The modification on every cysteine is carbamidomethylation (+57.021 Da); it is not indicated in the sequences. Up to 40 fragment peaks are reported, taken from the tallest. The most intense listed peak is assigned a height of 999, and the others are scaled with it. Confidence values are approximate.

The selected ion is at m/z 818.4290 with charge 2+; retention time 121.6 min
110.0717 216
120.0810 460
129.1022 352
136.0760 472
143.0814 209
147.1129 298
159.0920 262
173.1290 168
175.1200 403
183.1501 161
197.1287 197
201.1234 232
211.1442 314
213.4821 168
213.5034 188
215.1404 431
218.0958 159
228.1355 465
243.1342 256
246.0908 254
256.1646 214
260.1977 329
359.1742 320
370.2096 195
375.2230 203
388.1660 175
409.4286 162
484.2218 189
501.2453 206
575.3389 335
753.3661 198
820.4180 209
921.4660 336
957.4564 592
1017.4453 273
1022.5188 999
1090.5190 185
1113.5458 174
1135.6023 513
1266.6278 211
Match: AALNMITTNMSLDLK (prob. 0.99)
Monoisotopic mass: 1634.8372 Da
Error: +3.8 ppm
Matched intensity: 44%
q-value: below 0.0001
Neutral mass: 1634.843 Da
Identified fragments: y1-H2O = 129.1022, b2 = 143.0814, y1 = 147.1129, b3 = 256.1646, y2 = 260.1977, internal LNM = 359.1742, b4 = 370.2096, y3 = 375.2230, b5-NH3 = 484.2218, b5 = 501.2453, y5 = 575.3389, y7 = 820.4180, y8 = 921.4660, y9 = 1022.5188, y10 = 1135.6023, y11 = 1266.6278

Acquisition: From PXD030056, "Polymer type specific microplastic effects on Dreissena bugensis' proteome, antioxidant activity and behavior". The sample derives from Dreissena rostriformis bugensis. Recorded for this sample: material: digestive gland. The digest was prepared with trypsin. Spectrometer: Q Exactive HF-X.